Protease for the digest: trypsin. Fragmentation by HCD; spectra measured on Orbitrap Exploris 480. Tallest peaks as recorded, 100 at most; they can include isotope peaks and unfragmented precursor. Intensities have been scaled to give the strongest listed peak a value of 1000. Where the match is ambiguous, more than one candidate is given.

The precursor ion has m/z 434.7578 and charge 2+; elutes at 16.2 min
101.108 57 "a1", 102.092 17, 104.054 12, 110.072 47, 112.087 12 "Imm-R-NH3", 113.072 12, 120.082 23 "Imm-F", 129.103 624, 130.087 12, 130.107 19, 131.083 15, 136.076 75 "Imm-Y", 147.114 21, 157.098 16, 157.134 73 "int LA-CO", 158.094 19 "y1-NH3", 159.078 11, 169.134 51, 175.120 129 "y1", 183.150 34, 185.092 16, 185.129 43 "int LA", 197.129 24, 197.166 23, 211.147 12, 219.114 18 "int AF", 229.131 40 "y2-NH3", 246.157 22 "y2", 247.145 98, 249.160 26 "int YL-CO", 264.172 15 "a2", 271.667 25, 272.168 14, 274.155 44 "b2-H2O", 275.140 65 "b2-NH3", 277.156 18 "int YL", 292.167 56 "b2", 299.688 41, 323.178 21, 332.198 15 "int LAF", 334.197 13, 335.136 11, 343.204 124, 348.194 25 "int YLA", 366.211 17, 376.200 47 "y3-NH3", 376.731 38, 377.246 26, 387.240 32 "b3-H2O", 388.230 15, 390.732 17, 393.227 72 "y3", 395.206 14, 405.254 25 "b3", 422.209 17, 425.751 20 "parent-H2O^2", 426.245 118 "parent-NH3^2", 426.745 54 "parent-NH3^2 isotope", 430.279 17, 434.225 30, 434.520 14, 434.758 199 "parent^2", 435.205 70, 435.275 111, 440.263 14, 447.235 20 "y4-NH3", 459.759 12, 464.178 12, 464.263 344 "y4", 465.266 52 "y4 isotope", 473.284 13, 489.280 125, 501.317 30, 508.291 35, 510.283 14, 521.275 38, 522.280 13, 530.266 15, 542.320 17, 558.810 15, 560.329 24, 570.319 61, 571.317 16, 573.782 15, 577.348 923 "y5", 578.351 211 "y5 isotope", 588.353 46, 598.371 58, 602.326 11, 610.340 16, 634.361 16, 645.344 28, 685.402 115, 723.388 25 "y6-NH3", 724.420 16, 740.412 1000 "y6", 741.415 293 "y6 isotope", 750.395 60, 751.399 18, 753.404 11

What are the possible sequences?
{"KYLAFAR": 0.99}

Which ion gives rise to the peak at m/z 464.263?
m/z 464.263 is identified as y4, representing the last 4 residues (AFAR), charge 1+.

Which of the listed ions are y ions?
y1, y2, y3, y4, y5 and y6.

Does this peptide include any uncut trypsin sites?
1 skipped, after K1.